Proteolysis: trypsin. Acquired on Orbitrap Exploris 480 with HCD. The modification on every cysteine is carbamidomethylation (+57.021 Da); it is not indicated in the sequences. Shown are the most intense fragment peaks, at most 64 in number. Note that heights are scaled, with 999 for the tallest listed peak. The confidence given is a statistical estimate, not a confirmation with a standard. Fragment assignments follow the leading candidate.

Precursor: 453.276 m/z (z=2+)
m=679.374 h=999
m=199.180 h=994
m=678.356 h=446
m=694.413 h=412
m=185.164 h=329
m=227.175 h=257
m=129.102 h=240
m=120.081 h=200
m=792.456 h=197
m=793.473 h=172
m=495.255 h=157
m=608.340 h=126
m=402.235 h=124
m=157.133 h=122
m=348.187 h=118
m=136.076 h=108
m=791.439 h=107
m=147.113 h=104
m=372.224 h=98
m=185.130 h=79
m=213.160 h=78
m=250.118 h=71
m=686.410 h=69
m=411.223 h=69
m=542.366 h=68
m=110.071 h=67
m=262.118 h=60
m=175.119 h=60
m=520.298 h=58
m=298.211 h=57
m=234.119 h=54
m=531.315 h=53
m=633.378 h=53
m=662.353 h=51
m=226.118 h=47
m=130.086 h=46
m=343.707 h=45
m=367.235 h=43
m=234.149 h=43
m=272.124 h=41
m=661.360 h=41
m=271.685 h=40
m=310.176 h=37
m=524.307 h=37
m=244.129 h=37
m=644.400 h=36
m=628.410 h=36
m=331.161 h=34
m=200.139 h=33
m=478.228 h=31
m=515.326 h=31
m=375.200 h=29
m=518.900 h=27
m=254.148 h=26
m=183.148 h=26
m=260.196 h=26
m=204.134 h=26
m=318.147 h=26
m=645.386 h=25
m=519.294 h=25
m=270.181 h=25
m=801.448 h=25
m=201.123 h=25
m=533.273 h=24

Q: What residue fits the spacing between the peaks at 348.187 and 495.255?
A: A difference of 147.068 is observed; it matches phenylalanine (F), residue mass 147.068.

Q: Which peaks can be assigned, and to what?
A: y1+ +K 147.113, y3+ +NS 348.187, y4+ +F 495.255, y5+ +L 608.340, y6+ +A 679.374, y7+ +I 792.456, b2+ +II 227.175, b3+ +A 298.211, y1-H2O+ 129.102, y1-NH3+ 130.086, y3-NH3+ 331.161, y4-NH3+ 478.228, y6-H2O+ 661.360, y6-NH3+ 662.353, a2+ 199.180, int(IA-CO) 157.133, int(IA) 185.130, int(FN) 262.118, int(LFN) 375.200, immonium F 120.081

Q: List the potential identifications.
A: IIALFNSK (confidence 99%)
Probably co-isolated: LVGLITYK [z=2] - b2+ 213.160, b3+ 270.181, y2+ 310.176, y3+ 411.223, y4+ 524.307, y6+ 694.413